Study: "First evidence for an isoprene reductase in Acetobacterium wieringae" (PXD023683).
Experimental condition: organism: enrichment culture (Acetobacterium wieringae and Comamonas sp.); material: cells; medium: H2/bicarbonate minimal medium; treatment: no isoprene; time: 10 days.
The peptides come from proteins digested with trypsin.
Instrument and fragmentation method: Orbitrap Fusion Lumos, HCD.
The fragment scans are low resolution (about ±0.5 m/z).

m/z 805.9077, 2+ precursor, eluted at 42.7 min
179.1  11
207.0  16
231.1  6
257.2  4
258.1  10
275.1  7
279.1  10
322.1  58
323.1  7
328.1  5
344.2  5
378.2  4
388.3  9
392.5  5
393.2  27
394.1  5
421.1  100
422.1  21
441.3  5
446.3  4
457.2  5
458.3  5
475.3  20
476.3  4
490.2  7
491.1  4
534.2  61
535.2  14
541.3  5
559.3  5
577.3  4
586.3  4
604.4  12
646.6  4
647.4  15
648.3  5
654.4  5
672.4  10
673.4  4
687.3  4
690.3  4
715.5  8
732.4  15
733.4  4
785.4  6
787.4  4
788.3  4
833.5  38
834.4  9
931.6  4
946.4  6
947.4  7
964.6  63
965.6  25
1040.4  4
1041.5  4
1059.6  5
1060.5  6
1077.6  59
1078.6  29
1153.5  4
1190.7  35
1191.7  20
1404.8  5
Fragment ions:
a1: 179.1
b1: 207.0
y2-H2O: 257.2
y2-NH3: 258.1
y2: 275.1
b2: 322.1
y3: 388.3
a3: 393.2
b3: 421.1
b3 M+1: 422.1
y4-H2O: 457.2
y4: 475.3
y4 M+1: 476.3
b4: 534.2
b4 M+1: 535.2
y5-H2O: 586.3
y5: 604.4
b5: 647.4
b5 M+1: 648.3
y6: 732.4
y6 M+1: 733.4
y7: 833.5
y7 M+1: 834.4
y8-H2O: 946.4
y8-NH3: 947.4
y8: 964.6
y8 M+1: 965.6
y9-H2O: 1059.6
y9-NH3: 1060.5
y9: 1077.6
y9 M+1: 1078.6
y10: 1190.7
y10 M+1: 1191.7
y12: 1404.8
Sequences that fit:
- [Carbamyl]-YDVLIMTQESLQK [90%]
Formula: C70H115N17O24S | Intensity explained: 83% | Backbone bonds with an ion: 11 of 12 | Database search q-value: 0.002 | Measured neutral mass: 1609.801 Da